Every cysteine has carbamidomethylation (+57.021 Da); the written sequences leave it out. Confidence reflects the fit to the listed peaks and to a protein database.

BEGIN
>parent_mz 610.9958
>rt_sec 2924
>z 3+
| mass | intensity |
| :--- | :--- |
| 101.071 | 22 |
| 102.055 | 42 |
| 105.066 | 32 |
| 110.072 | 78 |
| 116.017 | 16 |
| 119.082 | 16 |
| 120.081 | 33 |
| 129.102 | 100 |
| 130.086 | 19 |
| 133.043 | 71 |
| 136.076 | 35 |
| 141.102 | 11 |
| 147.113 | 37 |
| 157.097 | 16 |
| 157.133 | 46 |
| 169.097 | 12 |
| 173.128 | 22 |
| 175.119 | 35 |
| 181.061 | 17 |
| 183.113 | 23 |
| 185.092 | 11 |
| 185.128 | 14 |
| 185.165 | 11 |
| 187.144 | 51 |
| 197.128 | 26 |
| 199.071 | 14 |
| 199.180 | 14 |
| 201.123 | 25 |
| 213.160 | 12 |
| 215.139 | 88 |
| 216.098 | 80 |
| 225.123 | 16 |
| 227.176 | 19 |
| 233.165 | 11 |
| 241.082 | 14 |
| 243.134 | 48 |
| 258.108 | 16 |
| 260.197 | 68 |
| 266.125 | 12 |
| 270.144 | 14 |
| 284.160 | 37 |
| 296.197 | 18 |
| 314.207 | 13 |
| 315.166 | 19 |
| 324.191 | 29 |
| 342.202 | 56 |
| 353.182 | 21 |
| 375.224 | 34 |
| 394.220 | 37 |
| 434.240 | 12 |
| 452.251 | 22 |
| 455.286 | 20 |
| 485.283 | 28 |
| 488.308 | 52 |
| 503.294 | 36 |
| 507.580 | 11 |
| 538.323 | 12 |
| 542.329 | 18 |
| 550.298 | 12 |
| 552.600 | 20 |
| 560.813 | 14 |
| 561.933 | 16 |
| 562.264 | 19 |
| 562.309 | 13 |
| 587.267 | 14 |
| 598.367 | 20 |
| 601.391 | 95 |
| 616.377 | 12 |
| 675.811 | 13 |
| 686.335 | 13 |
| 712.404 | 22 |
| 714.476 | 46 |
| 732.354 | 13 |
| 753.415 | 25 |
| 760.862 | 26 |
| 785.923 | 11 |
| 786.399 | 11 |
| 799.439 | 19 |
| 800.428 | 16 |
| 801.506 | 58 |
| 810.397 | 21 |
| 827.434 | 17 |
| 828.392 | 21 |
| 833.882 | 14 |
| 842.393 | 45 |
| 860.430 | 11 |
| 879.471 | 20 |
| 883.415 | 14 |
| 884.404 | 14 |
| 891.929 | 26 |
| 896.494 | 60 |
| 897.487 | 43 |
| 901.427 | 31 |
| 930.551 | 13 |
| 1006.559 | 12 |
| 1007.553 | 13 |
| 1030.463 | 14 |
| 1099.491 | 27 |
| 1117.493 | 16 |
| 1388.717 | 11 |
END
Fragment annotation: y(1) +K at 147.113, y(2) +L at 260.197, y(3) +D at 375.224, y(4) +L at 488.308, y(5) +L at 601.391, y(6) +L at 714.476, y(7) +S at 801.506, y(8) +E at 930.551, y(12) at 1388.717, b(2) +SQ at 216.098, b(3) +V at 315.166, b(5) +KV at 542.329, b(7) +ED at 786.399, b(8) +D at 901.427, b(9) +E at 1030.463, b(10) +S at 1117.493, y(1)-18 at 129.102, y(1)-17 at 130.086, y(14)-18^2 at 799.439, b(2)-17 at 199.071, b(8)-18 at 883.415, b(8)-17 at 884.404, b(10)-18 at 1099.491, int SLL-18 at 296.197, int SLL at 314.207, int LLD at 342.202, int LLLD at 455.286, imm(Q) at 101.071, imm(E) at 102.055
Interpretation: SQVKVEDDESLLLDLK - almost certain
Mods: none
Backbone bonds with an ion: 13 of 15
Protein match: Caveolae-associated protein 4 (CAVIN4, Q5BKX8)
Residues: 346-361
Residues whose order the peaks leave open: S1-Q2, E6-D7

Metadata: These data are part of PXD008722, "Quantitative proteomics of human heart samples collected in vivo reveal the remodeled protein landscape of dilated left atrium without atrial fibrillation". Organism: Homo sapiens. Experimental condition: material: right atrium biopsy; clinical group: mitral valve regurgitation; fraction: 7. Protease for the digest: trypsin. Spectra from Q Exactive, fragmentation method HCD.